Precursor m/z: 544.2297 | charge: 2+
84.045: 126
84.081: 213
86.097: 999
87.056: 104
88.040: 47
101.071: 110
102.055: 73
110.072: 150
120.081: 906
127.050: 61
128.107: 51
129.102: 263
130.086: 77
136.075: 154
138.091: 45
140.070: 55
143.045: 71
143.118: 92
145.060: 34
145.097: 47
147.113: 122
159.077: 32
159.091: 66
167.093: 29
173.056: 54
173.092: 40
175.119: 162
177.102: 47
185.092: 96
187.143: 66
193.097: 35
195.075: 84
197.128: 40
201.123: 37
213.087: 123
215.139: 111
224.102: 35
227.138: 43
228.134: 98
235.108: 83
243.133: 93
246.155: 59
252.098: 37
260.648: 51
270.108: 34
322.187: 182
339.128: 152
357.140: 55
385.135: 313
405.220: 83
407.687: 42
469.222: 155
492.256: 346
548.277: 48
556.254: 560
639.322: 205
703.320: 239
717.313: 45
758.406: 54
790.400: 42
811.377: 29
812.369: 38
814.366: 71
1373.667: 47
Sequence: [-17.0265]-QTGDFSM[+15.9949]FR (99%)
Modifications: cyclisation to pyroglutamate on the N-terminus and oxidation on M7
Calculated monoisotopic mass: 1086.4440 Da
Mass error: +0.7 ppm
Bond coverage: 7 of 8
Neutral mass: 1086.445 Da
Assigned peaks: 84.045 -> a1, 88.040 -> D immonium, 101.071 -> Q immonium, 120.081 -> F immonium, 175.119 -> y1, 185.092 -> a2, 195.075 -> b2-H2O, 213.087 -> b2, 252.098 -> b3-H2O, 270.108 -> b3, 322.187 -> y2, 357.140 -> a4, 385.135 -> b4, 469.222 -> y3, 492.256 -> y4-CH4SO, 556.254 -> y4, 639.322 -> y5-CH4SO, 703.320 -> y5, 811.377 -> y7-CH4SO

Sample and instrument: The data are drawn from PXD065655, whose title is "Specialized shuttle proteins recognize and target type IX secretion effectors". organism=Flavobacterium johnsoniae. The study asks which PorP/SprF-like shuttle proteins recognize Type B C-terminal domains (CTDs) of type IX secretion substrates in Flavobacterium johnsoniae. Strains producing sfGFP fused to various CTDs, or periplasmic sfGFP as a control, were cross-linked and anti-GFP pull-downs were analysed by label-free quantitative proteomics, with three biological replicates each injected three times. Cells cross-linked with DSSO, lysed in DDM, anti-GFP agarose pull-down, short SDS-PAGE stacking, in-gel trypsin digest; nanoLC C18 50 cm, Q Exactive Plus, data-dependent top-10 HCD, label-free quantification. Experimental condition: strain: CJ1827 (streptomycin-resistant derivative of ATCC 17061); material: cell lysate; medium: Casitone Yeast Extract (CYE); extract: anti-GFP co-immunoprecipitation after DSSO cross-linking. Digestion: trypsin. Spectra were acquired on Q Exactive Plus. Multiply charged fragments may be listed at their singly charged m/z, since the data were charge-deconvoluted.